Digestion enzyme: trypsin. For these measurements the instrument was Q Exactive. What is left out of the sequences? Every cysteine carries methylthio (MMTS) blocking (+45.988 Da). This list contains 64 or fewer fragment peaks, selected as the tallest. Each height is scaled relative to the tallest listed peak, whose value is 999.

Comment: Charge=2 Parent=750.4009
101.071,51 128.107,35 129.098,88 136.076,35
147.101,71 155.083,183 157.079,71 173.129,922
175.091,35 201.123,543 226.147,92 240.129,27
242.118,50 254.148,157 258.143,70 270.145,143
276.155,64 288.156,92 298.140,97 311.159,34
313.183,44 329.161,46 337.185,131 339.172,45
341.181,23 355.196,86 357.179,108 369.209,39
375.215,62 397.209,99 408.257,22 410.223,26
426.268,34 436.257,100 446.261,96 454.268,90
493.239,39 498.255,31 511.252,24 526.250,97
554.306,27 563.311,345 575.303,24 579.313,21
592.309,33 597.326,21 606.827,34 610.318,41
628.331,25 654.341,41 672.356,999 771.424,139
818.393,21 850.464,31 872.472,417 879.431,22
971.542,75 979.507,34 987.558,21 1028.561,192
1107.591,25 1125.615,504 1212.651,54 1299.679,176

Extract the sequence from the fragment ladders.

Neutral mass 1498.787 Da (precursor m/z 750.4009, 2+).

Start at 19.018 (water plus a proton) and follow the y series from the C-terminus:
y2 276.155: +257.137 = a gap consistent with E + K, or R + T
y4 446.261: +170.106 = a gap consistent with A + V, or G + L/I
y5 575.303: +129.042 = E
y6 672.356: +97.053 = P
y7 771.424: +99.068 = V
y8 872.472: +101.048 = T
y9 971.542: +99.070 = V
y10 1028.561: +57.019 = G
y11 1125.615: +97.054 = P
y12 1212.651: +87.036 = S
y13 1299.679: +87.028 = S
Subtract the last y ion from the whole peptide (MH+): 200.12 = a gap consistent with L/I + S, or T + V

b ladder from the N-terminus, baseline proton = 1.007:
b2 201.123: +200.116 = a gap consistent with L/I + S, or T + V
b3 288.156: +87.033 = S
b 628.331: +340.175 = an unread stretch

So far the sequence reads [200.116]SSPGVTVPE[170.106][257.137], with masses in place of the unread parts.

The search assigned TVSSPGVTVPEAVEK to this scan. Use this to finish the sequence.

- TV: calculated 200.116, observed 200.116
- AV: calculated 170.106, observed 170.106
- EK: calculated 257.138, observed 257.137
Whole peptide: calculated 1498.788 Da, measured 1498.787.

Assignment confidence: firm, 99%
Annotation: 173.129 a(2) | 201.123 b(2) | 254.148 internal-PGV | 258.143 y(2)-H2O | 270.145 b(3)-H2O | 276.155 y(2) | 288.156 b(3) | 298.140 internal-PEA | 341.181 internal-SPGV | 355.196 internal-PGVT | 357.179 b(4)-H2O | 397.209 internal-VPEA | 446.261 y(4) | 454.268 internal-PGVTV | 511.252 b(6)-H2O | 526.250 internal-PEAVE | 554.306 y(11)-H2O++ | 563.311 y(11)++ | 575.303 y(5) | 606.827 y(12)++ | 610.318 b(7)-H2O | 628.331 b(7) | 654.341 y(6)-H2O | 672.356 y(6) | 771.424 y(7) | 872.472 y(8) | 971.542 y(9) | 1028.561 y(10) | 1125.615 y(11) | 1212.651 y(12) | 1299.679 y(13)